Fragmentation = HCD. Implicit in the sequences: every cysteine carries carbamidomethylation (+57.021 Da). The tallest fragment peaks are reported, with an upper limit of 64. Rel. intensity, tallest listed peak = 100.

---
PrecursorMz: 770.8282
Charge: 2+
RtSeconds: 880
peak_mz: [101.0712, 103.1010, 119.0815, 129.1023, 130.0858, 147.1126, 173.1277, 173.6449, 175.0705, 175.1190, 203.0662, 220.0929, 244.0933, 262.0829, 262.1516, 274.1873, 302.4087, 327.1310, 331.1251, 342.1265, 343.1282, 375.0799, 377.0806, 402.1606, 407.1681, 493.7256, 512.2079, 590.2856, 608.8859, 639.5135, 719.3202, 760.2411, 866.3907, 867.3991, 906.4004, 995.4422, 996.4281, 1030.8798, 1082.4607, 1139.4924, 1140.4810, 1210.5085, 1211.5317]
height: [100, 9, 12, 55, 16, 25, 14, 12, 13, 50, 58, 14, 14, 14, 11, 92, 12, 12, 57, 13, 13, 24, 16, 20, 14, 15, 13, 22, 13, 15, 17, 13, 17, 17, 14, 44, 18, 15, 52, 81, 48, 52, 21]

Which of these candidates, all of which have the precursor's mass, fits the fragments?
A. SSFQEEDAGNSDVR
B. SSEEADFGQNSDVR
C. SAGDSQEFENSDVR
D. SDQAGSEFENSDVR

Answer D: SDQAGSEFENSDVR.

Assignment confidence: 0.99
Annotated peaks: y1 175.12, y2 274.19, y5 590.29, y6 719.32, y7 866.39, y8 995.44, y9 1082.46, y10 1139.49, b2 203.07, b3 331.13, b4 402.16, a2 175.07, int DQ 244.09, Q immonium 101.07, y7 iso1 867.40